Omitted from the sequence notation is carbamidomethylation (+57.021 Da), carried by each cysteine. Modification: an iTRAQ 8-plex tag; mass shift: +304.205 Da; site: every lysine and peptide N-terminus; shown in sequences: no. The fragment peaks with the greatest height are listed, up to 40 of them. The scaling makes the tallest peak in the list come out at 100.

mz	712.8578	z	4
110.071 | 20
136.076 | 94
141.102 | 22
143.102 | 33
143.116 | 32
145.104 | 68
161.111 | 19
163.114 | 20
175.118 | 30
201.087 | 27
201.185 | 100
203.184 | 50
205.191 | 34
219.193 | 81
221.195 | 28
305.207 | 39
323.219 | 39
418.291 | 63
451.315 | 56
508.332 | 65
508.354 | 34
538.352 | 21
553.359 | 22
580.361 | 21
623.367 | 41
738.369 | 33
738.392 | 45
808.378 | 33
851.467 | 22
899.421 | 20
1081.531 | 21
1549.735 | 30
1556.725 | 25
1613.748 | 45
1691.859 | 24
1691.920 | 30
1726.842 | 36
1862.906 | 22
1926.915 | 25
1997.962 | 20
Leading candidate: LYM[+15.9949]EARPMEDGLAEAIDDGK
P(correct): 70%
Also possible: LYMEARPM[+15.9949]EDGLAEAIDDGK - 30%
These differ only in where the modification sits.
Interpreted peaks for the first candidate: 451.315 [y1] | 508.332 [y2] | 623.367 [y3] | 738.392 [y4] | 851.467 [y5] | 418.291 [b1] | 1556.725 [b10] | 1613.748 [b11] | 1726.842 [b12] | 899.421 [b13^2] | 1926.915 [b14] | 1997.962 [b15] | 1862.906 [b14-CH4SO] | 553.359 [a2] | 136.076 [Imm-Y]

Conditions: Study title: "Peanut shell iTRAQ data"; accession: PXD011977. Derived from Arachis hypogaea. Conditions of this sample: run type: fraction series; material: shell; extract: high-pH reversed-phase peptide fraction; itraq channels: mixed treatment conditions. Peptides were generated by digestion with trypsin. Which instrument? TripleTOF 5600.